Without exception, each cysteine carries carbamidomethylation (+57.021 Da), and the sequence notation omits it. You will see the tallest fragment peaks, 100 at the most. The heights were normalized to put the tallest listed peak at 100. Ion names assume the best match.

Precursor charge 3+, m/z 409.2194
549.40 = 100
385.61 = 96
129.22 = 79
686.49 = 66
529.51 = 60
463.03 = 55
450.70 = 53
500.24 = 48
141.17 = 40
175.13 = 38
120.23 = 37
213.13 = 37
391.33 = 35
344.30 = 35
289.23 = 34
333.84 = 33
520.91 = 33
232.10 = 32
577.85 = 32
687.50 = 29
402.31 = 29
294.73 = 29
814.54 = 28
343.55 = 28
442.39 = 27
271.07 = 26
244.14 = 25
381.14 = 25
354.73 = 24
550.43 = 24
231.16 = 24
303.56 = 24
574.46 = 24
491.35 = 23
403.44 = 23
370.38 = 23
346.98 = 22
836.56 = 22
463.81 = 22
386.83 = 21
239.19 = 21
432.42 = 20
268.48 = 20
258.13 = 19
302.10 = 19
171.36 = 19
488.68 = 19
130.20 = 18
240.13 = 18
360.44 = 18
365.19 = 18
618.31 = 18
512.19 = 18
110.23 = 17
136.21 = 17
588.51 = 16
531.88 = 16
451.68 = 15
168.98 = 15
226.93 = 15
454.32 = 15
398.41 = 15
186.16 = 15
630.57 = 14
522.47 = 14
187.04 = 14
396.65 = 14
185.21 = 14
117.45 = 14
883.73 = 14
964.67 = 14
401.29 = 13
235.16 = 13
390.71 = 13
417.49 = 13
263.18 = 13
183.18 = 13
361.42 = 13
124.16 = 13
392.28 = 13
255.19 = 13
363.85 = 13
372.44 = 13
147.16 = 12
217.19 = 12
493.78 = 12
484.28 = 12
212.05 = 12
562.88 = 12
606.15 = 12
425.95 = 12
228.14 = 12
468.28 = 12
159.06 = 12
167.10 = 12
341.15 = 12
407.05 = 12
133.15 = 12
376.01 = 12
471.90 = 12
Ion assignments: [(175.13, "y1"), (289.23, "y2"), (402.31, "y3"), (549.40, "y4"), (686.49, "y5"), (814.54, "y6"), (471.90, "y7(2+)"), (529.51, "y8(2+)"), (577.85, "y9(2+)"), (385.61, "y9(3+)"), (141.17, "a2"), (110.23, "imm. H"), (120.23, "imm. F"), (550.43, "y4 13C"), (687.50, "y5 13C")]
Assignment: APDQKHFLNR (high, 99%)
PTMs: none
Chemical formula: C54H84N18O15
Calculated mass: 1224.6364 Da
Precursor error: +0.0 ppm
Explained intensity: 27%
Cleavages seen: 9 of 9
Neutral mass: 1224.636 Da
Stretches of unproven order: none

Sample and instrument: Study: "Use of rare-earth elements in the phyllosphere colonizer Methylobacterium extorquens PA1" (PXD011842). The sample derives from Methylorubrum extorquens PA1. Recorded for this sample: strain: PA1; material: bacterial cells. The sample was digested using trypsin. Which instrument and fragmentation? Orbitrap Fusion and HCD. Fragment masses are of low resolution, good to about 0.5 m/z.